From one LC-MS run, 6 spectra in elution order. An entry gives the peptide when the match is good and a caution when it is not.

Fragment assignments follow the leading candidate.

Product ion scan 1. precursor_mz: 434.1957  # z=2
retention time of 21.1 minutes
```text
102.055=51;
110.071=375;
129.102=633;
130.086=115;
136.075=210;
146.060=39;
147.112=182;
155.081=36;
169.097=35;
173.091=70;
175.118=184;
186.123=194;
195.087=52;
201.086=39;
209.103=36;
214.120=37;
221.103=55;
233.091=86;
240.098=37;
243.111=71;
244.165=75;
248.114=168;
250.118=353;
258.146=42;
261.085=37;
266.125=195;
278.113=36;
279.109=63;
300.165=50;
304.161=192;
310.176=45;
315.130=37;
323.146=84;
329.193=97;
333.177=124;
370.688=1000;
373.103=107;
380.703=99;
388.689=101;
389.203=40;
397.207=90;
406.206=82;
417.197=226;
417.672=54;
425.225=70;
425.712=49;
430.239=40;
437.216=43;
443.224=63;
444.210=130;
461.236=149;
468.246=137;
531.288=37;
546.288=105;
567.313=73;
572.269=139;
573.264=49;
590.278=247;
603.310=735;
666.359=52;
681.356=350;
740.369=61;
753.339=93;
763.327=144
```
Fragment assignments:
y1 +K	147.112
y3 +GE	333.177
y4 +Q	461.236
y5 +E	590.278
y6 +Y	753.339
b2 +NY	278.113
y1-H2O	129.102
y1-NH3	130.086
y2-H2O	258.146
y4-H2O	443.224
y4-NH3	444.210
y5-H2O	572.269
b2-NH3	261.085
a2	250.118
int. EQG	315.130
E immonium	102.055
Y immonium	136.075
Candidates:
1) NYEQGEK | 90%
Another precursor seems to contribute: GAHGIEER, charge 2, m/z 434.72; its peaks: y1 175.118, b3 266.125, y2 304.161, b4 323.146, y4 546.288, y5 603.310, y6 740.369

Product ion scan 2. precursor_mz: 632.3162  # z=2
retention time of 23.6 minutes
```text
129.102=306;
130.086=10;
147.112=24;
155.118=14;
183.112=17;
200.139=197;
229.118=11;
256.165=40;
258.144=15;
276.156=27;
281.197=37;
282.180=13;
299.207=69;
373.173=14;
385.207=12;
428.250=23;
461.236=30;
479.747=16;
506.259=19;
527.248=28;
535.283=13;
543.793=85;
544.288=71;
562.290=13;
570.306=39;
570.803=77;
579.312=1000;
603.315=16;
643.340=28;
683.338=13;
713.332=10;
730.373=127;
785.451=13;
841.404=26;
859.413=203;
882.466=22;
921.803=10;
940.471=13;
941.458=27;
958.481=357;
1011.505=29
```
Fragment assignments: -
Candidates: not identified

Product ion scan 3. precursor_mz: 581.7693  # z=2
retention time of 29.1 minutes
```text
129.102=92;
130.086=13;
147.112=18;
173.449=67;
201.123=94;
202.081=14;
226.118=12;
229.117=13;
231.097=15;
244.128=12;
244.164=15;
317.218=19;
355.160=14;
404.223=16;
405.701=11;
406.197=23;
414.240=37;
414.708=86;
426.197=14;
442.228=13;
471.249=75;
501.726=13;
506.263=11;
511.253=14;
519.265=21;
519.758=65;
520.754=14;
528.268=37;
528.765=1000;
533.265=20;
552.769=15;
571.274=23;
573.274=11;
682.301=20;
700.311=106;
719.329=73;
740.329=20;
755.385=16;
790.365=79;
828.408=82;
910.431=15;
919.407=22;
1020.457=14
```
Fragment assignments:
y4	404.223
y5 +E	533.265
y7 +GE	719.329
y8 +A	790.365
y9 +E	919.407
y10 +T	1020.457
b3 +AAT	244.128
y10-H2O^2	501.726
b3-H2O	226.118
b4-H2O	355.160
b5-H2O	426.197
Candidates:
1) AATEAGEEAASR | 90%

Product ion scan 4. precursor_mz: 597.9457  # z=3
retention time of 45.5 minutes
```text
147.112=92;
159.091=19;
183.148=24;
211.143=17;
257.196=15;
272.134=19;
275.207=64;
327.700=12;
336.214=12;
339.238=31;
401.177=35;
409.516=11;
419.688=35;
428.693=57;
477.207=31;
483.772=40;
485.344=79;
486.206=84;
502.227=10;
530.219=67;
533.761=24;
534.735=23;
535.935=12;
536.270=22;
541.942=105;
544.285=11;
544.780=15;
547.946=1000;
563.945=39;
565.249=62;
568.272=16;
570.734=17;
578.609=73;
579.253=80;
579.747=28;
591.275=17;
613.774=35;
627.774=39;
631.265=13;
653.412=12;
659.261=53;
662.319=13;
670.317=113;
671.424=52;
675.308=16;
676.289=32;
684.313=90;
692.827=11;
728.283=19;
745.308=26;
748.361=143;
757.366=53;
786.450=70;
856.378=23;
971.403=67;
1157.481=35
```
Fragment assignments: -
Candidates: unassigned

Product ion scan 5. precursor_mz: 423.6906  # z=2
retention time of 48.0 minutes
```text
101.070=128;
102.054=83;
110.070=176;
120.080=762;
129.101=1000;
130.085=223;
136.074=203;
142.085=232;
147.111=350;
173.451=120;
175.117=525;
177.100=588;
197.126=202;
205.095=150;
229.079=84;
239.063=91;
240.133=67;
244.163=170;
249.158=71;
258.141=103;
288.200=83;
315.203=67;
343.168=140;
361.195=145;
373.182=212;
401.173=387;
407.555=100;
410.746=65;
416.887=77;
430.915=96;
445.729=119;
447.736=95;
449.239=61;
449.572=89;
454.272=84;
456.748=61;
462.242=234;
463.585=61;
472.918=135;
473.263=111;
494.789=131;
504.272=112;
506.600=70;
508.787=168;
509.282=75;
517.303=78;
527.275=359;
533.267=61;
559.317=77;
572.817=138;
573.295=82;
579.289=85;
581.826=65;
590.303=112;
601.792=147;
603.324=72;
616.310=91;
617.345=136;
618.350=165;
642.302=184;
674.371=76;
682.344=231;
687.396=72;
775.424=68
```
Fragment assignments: -
Candidates: none found

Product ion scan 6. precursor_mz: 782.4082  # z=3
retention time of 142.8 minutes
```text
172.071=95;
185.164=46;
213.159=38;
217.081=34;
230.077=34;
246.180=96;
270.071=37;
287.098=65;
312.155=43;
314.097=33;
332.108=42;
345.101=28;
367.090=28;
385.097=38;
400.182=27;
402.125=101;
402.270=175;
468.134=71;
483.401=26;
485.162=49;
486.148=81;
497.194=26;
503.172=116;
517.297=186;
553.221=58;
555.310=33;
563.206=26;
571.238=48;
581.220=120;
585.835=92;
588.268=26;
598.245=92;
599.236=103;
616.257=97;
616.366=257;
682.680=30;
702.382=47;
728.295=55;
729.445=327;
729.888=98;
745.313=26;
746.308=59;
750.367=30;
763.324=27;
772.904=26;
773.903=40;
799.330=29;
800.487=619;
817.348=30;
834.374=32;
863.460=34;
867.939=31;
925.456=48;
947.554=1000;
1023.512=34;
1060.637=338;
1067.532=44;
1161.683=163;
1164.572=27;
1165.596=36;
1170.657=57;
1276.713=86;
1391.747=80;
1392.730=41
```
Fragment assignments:
y6	750.367
y7 +L	863.460
y10 +AET	1164.572
y16^2	867.939
y17^2 +D	925.456
y19^2 +PV	1023.512
y19^3	682.680
b2 +IV	213.159
a2	185.164
Candidates:
1) IVSPVDGEVVSVAETLHAYGFR | 70%
2) other | 30%
Another precursor seems to contribute: GNDDTLFALVDGVVK, charge 2, m/z 781.91; its peaks: b2 172.071, y2 246.180, b3 287.098, b4 402.125, y4 402.270, b5 503.172, y5 517.297, b6 616.257, y6 616.366, y7 729.445, b7 763.324, y8 800.487, y9 947.554, y10 1060.637, y11 1161.683, y12 1276.713

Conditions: Proteins were digested with trypsin. These spectra were measured on Orbitrap Fusion.